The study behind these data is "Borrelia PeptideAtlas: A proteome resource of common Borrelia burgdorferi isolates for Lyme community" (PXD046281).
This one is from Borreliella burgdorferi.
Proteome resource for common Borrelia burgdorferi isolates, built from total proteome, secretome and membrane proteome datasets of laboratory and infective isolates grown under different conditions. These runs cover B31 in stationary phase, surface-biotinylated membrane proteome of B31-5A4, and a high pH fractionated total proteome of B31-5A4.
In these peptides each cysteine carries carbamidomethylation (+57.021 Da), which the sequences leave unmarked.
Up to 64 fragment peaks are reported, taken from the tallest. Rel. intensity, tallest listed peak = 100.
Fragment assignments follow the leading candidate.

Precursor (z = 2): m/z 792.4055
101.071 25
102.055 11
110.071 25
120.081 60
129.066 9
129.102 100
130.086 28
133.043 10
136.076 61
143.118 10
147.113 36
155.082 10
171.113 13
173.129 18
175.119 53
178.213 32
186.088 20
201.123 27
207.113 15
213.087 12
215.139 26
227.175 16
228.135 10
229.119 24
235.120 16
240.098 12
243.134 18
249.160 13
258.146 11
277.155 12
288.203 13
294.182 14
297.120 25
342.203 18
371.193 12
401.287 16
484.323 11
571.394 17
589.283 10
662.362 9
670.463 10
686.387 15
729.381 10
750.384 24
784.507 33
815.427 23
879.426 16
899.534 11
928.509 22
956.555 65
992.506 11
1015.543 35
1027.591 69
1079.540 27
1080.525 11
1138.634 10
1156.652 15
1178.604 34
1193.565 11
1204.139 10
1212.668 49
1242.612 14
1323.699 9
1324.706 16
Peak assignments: 102.055 -> immonium E, 136.076 -> immonium Y, 175.119 -> y1, 201.123 -> a2, 229.119 -> b2, 288.203 -> y2, 342.203 -> b3, 401.287 -> y3, 484.323 -> y4-CH4SO, 686.387 -> y6-CH4SO, 750.384 -> y6, 815.427 -> y7-CH4SO, 879.426 -> y7, 928.509 -> y8-CH4SO, 992.506 -> y8, 1015.543 -> y9-CH4SO, 1079.540 -> y9, 1178.604 -> y10-CH4SO, 1242.612 -> y10
Best candidate: IDIYSLESDM[+15.9949]ILR
Confidence in the match: very strong
Next best: none found
Modifications: oxidation on M10
Elemental formula: C69H114N16O24S
Calculated monoisotopic mass: 1582.7913 Da
Error: +3.3 ppm
Bond coverage: 9 of 12
Stretches of unproven order: I1-D2, S8-M10